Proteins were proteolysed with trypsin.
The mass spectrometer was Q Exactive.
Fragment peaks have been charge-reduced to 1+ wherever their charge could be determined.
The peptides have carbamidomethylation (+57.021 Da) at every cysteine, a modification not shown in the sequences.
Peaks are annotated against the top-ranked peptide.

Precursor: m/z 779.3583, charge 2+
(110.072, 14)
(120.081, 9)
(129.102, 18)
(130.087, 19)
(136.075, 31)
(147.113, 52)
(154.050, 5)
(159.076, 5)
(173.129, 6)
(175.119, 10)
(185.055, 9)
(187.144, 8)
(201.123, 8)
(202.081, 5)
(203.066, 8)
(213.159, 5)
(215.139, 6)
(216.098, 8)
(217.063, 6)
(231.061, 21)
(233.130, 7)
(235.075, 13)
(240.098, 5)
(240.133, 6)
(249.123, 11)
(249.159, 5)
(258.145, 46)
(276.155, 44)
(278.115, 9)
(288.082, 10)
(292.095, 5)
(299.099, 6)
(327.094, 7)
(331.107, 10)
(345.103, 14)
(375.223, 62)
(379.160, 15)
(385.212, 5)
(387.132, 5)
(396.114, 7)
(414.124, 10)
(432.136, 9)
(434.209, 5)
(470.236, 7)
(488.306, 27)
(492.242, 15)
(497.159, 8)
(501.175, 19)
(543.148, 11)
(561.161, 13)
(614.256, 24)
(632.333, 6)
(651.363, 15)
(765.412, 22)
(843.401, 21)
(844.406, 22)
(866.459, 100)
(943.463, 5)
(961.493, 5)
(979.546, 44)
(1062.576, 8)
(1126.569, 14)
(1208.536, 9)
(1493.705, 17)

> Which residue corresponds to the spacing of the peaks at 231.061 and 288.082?
The gap comes to 57.021. The residue that fits is glycine (G), residue mass 57.021.

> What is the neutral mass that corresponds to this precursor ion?
With 1.00728 as the proton mass, (m/z − 1.00728) × 2 = 1556.702 Da.

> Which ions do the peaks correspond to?
147.113 is y1 +K, 276.155 is y2 +E, 375.223 is y3 +V, 488.306 is y4 +I, 765.412 is y6 +NY, 866.459 is y7 +T, 979.546 is y8 +I, 1126.569 is y9 +M(ox), 231.061 is b2 +DD, 288.082 is b3 +G, 345.103 is b4 +G, 432.136 is b5 +S, 129.102 is y1-H2O, 130.087 is y1-NH3, 258.145 is y2-H2O, 1062.576 is y9-CH4SO, 327.094 is b4-H2O, 414.124 is b5-H2O, 561.161 is b6-H2O, 203.066 is a2, 187.144 is int. IT-CO, 202.081 is int. GGS, 213.159 is int. IV, 215.139 is int. IT, 216.098 is int. TN, 217.063 is int. SM(ox)-H2O, 235.075 is int. SM(ox), 278.115 is int. NY, 292.095 is int. GSM(ox), 379.160 is int. TNY, 492.242 is int. ITNY, 136.075 is imm. Y

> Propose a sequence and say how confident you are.
DDGGSM(ox)ITNYIVEK
Posterior probability: 0.99

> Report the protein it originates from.
Titin isoform X1 (ttn.2, A0AC58GHF7), residues 29445 to 29458; it is shared, with other genes numbering 1.

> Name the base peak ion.
Ion y7 is the peak at m/z 866.459: the last 7 residues (TNYIVEK), charge 1+.

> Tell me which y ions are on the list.
y1, y2, y3, y4, y6, y7, y8 and y9.